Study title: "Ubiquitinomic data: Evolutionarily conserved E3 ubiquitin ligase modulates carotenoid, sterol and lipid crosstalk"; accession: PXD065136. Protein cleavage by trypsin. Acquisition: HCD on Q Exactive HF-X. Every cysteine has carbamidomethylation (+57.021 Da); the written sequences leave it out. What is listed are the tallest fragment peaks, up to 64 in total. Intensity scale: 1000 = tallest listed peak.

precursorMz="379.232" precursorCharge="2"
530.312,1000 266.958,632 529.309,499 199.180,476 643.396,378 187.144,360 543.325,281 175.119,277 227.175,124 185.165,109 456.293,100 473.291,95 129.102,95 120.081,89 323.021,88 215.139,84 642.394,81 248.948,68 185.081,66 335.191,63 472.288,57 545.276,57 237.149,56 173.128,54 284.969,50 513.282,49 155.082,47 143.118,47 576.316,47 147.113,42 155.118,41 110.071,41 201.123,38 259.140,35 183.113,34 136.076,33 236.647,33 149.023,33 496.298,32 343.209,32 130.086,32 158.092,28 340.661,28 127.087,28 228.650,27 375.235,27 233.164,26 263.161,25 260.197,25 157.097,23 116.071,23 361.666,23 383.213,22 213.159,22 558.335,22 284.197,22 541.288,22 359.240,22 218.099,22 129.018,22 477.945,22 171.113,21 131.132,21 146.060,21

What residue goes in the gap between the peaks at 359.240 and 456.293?
The gap equals 97.053 and corresponds to proline (P), which has a residue mass of 97.053.

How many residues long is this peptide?
Number of residues: 7.

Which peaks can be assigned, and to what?
175.119: y1 | 359.240: y3 | 456.293: y4 | 228.650: y4^2+ | 543.325: y5 | 215.139: b2 | 158.092: y1-17 | 263.161: y5-18^2+ | 187.144: a2

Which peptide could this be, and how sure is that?
TLSPALR 90%
Probably co-isolated: ILGPVTR (2+, m/z 378.24): 227.175: b2 | 284.197: b3 | 375.235: y3 | 472.288: y4 | 529.309: y5 | 642.394: y6